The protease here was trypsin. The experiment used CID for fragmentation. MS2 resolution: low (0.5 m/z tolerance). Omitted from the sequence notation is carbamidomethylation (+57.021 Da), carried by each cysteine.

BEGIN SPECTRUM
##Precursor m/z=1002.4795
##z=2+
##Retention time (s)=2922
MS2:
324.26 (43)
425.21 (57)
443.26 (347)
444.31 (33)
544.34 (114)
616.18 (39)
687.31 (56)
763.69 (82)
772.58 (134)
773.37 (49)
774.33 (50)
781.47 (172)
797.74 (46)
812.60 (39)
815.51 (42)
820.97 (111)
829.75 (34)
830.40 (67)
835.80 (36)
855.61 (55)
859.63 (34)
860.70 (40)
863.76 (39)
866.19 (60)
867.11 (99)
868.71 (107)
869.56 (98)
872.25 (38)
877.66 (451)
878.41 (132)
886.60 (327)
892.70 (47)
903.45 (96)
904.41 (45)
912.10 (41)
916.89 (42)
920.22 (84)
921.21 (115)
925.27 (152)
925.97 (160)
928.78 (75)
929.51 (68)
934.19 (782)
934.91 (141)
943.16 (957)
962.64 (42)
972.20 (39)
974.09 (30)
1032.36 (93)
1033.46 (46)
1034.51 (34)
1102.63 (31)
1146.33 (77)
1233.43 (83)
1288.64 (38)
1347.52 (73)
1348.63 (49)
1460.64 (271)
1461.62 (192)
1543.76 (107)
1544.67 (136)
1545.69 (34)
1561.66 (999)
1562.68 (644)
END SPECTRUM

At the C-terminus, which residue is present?
It is threonine (T).

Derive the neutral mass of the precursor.
2002.944 Da, found by subtracting 1.00728 from the m/z and multiplying the difference by 2.

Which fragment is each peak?
- 1561.66: b15
- 943.16: b18++
- 1562.68: b15 isotope
- 443.26: y4
- 886.60: b17++
- 1460.64: b14
- 1461.62: b14 isotope
- 781.47: b15++
- 1544.67: b15-NH3 or y14
- 544.34: y5
- 820.97: b16-H2O++
- 1543.76: b15-H2O
- 903.45: b9
- 1032.36: b10
- 1233.43: b12
- 1146.33: b11
- 1347.52: b13
- 425.21: y4-H2O
- 687.31: b7
- 774.33: b8
- 1348.63: b13 isotope
- 1033.46: b10 isotope
- 904.41: b9 isotope
- 616.18: b6
- 444.31: y4 isotope

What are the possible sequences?
SADGERASEENSNLTPLIT (prob. 0.99)

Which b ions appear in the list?
b6, b7, b8, b9, b10, b11, b12, b13, b14, b15, b17 and b18.

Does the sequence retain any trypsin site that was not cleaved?
No cut occurred after R6, so the count is 1.

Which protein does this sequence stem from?
Metal transporter CNNM1 (Cnnm1, Q0GA42, Mus musculus), residues 933 to 951 (shared; other genes: 1).

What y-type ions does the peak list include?
y4 and y5.